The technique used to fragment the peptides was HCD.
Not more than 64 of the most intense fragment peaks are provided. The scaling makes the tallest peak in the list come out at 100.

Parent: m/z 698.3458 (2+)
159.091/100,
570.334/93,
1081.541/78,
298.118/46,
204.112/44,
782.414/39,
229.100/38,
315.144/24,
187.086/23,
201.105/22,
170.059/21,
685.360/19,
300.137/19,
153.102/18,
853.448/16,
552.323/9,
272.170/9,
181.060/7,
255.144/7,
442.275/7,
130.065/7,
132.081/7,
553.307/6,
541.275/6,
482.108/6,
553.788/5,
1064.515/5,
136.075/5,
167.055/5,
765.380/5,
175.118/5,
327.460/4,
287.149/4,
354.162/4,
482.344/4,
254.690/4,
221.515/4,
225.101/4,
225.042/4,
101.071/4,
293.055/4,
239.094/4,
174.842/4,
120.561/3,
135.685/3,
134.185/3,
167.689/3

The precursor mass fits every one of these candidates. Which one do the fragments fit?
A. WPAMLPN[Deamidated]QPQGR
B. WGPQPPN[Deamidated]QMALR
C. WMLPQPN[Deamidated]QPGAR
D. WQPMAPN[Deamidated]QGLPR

Choice D (WQPMAPN[Deamidated]QGLPR).

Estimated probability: 99%
Ions assigned: {"Imm-Q": 101.071, "Imm-W": 159.091, "y1": 175.118, "PM-CO internal": 201.105, "PM internal": 229.100, "y2-NH3": 255.144, "y2": 272.170, "a2": 287.149, "b2-NH3": 298.118, "PMA internal": 300.137, "b2": 315.144, "y4": 442.275, "y10++": 541.275, "y5-NH3": 553.307, "y5": 570.334, "y6": 685.360, "y7-NH3": 765.380, "y7": 782.414, "y8": 853.448, "y10-NH3": 1064.515, "y10": 1081.541}